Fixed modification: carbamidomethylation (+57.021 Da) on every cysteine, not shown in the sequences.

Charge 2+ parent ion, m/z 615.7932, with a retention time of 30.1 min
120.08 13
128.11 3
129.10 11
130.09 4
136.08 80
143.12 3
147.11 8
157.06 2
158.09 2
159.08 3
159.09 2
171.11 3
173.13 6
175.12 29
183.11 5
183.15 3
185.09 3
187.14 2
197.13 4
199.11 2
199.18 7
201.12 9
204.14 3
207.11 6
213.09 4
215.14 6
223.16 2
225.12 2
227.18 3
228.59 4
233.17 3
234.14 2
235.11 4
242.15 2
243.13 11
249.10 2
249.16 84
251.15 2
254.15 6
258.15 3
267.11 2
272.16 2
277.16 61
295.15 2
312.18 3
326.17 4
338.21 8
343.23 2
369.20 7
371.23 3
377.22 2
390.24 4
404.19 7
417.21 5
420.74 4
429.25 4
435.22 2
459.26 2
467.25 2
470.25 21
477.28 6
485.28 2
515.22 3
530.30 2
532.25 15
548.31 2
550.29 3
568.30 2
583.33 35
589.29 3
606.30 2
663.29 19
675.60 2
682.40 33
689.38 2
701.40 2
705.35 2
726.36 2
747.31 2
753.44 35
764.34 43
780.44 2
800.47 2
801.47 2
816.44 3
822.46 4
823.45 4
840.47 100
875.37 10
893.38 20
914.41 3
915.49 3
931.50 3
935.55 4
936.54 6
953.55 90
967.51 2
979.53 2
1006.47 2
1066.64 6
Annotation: 175.12 = y1 +R; 404.19 = y3 +ND; 532.25 = y4 +Q; 663.29 = y5 +M; 764.34 = y6 +T; 893.38 = y7 +E; 1006.47 = y8 +L; 225.12 = b2 +[-17.0265]-QI; 338.21 = b3 +L; 467.25 = b4 +E; 568.30 = b5 +T; 158.09 = y1-NH3; 515.22 = y4-NH3; 747.31 = y6-NH3; 875.37 = y7-H2O; 207.11 = b2-H2O; 550.29 = b5-H2O; 197.13 = a2
Top candidate: [-17.0265]-QILETMQNDR (0.99)
PTMs: cyclisation to pyroglutamate on the N-terminus; Calculated mass: 1229.5710 Da; Error: +0.7 ppm; Intensity explained: 18%; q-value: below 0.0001; From protein: Golgin subfamily A member 2 (GOLGA2, Q08379); Location: 523-532; Species: Homo sapiens; Precursor neutral mass: 1229.572 Da; Order not shown by the fragments: Q1-I2, N8-D9
Probable second peptide in the scan: YLLSAVLTGHR, 2+, precursor 615.35. Ions: 277.16 = b2; 312.18 = y2; 369.20 = y3; 390.24 = b3; 470.25 = y4; 548.31 = b5; 583.33 = y5; 682.40 = y6; 753.44 = y7; 840.47 = y8; 953.55 = y9; 1066.64 = y10

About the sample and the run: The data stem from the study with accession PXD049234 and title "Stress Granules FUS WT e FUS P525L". Species of origin: Homo sapiens. Sample conditions: material: stress granule immunoprecipitate; genotype: FUS wild type; treatment: anti-GFP pull-down (GFP-G3BP1); stress: sodium arsenite 0.5 mM. Enzyme: trypsin. Note that the data were acquired on Orbitrap Exploris 480 with HCD fragmentation.